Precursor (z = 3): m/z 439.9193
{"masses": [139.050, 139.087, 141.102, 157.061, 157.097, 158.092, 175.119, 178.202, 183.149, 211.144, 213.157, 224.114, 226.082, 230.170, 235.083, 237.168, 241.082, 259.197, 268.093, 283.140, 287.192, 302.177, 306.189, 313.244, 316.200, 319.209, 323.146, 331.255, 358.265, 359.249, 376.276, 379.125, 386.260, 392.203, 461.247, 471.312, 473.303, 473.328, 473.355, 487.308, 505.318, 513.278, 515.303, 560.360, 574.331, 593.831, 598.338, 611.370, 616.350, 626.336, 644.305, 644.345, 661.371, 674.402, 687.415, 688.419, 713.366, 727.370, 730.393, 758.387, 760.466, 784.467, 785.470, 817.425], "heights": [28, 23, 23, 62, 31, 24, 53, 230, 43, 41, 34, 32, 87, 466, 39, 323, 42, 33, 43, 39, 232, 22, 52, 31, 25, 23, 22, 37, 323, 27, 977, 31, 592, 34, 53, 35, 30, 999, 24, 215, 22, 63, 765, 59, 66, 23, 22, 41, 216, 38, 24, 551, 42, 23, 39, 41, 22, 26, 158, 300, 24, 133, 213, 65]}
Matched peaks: y1 at 376.28, y2 at 473.33, y2(2+) at 237.17, y3 at 560.36, y4 at 674.40, b1 at 287.19, b2 at 386.26, b3 at 515.30, b4 at 644.35, b5 at 758.39, y1-17 at 359.25, b4-18 at 626.34, a1 at 259.20, a2 at 358.27, a3 at 487.31, a4 at 616.35, a5 at 730.39, tag ion at 230.17
Rank 1: (tmt)-GVEENSPK(tmt)
Confidence in the match: very high, 99%
Mods: a TMT 6/10/11-plex tag on the N-terminus and a TMT 6/10/11-plex tag on K8
Theoretical neutral mass: 1316.7342 Da
Matched intensity: 74%
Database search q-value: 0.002
From protein: Uncharacterized aarF domain-containing protein kinase 5 (Adck5, Q80V03)
Taxon: Mus musculus
Measured neutral mass: 1316.736 Da

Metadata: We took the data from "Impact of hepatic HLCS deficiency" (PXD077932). Sample from Mus musculus. Recorded for this sample: run type: fraction series; material: liver; genotype: Hlcs floxed; time: 24 h fasted; tmt mix: eGFP-injected control and iCre-injected Hlcs liver knockout; fraction: 20. Digested with trypsin. Measured on Orbitrap Fusion Lumos (HCD).